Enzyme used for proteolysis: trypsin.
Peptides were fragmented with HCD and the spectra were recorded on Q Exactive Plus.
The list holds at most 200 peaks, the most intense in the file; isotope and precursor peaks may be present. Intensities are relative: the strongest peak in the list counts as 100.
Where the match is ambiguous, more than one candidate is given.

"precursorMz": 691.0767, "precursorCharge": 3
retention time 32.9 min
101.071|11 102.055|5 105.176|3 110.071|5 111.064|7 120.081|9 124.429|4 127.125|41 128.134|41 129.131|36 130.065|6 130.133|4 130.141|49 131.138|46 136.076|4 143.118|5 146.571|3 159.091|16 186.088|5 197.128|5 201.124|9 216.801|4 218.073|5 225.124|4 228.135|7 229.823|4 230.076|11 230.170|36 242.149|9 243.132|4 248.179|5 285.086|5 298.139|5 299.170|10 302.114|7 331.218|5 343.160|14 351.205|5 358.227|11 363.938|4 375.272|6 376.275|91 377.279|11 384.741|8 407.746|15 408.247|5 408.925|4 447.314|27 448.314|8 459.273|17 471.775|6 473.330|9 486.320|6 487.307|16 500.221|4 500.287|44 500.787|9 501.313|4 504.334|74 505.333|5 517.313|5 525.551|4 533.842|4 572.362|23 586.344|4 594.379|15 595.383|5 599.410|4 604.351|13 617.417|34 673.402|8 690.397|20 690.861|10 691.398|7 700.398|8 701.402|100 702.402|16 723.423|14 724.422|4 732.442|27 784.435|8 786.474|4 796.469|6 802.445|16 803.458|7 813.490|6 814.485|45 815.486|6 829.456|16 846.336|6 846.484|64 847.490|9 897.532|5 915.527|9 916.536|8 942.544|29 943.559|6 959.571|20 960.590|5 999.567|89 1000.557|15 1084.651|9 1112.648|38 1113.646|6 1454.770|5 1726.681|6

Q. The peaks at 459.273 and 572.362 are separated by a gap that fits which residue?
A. Spacing 113.089 -> leucine or isoleucine (L/I), residue mass 113.084.

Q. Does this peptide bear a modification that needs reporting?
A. Yes, this peptide carries a TMT 6/10/11-plex tag on the N-terminus and a TMT 6/10/11-plex tag on K14.

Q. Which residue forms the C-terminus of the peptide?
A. K, that is, lysine.

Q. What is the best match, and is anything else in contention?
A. [TMT6plex]-QTLELQGLINDLQK[TMT6plex]
Probability: 99%

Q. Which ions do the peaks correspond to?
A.
101.07 immonium Q
102.06 immonium E
127.13 reporter ion
128.13 reporter ion
129.13 reporter ion
130.13 reporter ion
130.14 reporter ion
131.14 reporter ion
186.09 internal-QG
225.12 internal-LE-H2O
228.14 internal-IN
230.08 internal-ND
230.17 intact tag
242.15 internal-LQ
243.13 internal-LE
299.17 internal-LQG
343.16 internal-IND
358.23 b1
376.28 y1
377.28 y1+i
459.27 b2
471.78 y6-NH3^2
486.32 y2-H2O
487.31 y2-NH3
504.33 y2
505.33 y2+i
572.36 b3
599.41 y3-H2O
617.42 y3
673.40 a4
701.40 b4
702.40 b4+i
732.44 y4
796.47 b5-H2O
814.49 b5
815.49 b5+i
829.46 y5-NH3
846.48 y5
847.49 y5+i
942.54 b6
959.57 y6
999.57 b7
1084.65 a8
1112.65 b8
1113.65 b8+i

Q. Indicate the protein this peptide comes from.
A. Desmoplakin (DSP, A0A8V0Y884), residues 1766 to 1779.

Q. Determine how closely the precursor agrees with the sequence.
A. Against the calculated m/z of 691.0770, the error is -0.4 ppm.

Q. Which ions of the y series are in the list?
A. y1, y2, y3, y4, y5 and y6.

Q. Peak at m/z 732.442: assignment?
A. m/z 732.442: y4, the last 4 residues (DLQK), charge 1+.